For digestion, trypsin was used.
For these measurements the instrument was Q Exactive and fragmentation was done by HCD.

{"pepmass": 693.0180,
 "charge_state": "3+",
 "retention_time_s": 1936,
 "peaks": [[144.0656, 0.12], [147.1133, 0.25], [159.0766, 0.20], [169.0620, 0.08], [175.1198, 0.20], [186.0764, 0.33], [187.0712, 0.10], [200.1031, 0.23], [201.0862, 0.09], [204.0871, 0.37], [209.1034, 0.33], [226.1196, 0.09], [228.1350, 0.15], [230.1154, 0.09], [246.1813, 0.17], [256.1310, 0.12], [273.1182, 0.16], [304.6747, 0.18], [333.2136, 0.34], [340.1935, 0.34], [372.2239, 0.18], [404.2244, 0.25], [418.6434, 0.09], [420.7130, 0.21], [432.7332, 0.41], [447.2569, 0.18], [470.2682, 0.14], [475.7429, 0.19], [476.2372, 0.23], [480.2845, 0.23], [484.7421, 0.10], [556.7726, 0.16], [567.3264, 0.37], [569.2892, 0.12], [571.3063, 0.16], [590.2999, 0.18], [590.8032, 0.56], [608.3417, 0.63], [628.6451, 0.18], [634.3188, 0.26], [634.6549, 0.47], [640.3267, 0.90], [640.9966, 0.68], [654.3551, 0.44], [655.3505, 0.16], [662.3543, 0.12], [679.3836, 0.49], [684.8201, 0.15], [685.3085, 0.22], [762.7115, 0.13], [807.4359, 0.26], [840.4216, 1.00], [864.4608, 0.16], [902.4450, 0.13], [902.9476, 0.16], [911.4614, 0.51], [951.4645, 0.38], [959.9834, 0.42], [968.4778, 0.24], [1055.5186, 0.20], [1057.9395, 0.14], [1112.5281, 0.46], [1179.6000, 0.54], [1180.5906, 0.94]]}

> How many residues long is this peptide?
21 residues in total.

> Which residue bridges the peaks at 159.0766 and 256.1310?
Gap: 97.0544 | Match: proline (P) | Residue mass: 97.0528

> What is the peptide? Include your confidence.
{"SAPPTLAQAQGSQGESPHSVK": "confident"}

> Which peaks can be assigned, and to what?
147.1133 y1 | 159.0766 b2 | 228.1350 a3 | 246.1813 y2 | 256.1310 b3 | 273.1182 internal QGS | 333.2136 y3 | 420.7130 y8++ | 470.2682 y4 | 475.7429 y9-H2O++ | 476.2372 y9-NH3++ | 480.2845 internal PPTLA | 484.7421 y9++ | 556.7726 y11++ | 567.3264 y5 | 608.3417 internal PPTLAQ | 640.3267 y19+++ | 654.3551 y6 | 840.4216 y8 | 902.4450 y18-H2O++ | 902.9476 y18-NH3++ | 911.4614 y18++ | 951.4645 y9-NH3 | 959.9834 y19++ | 968.4778 y9 | 1055.5186 y10 | 1112.5281 y11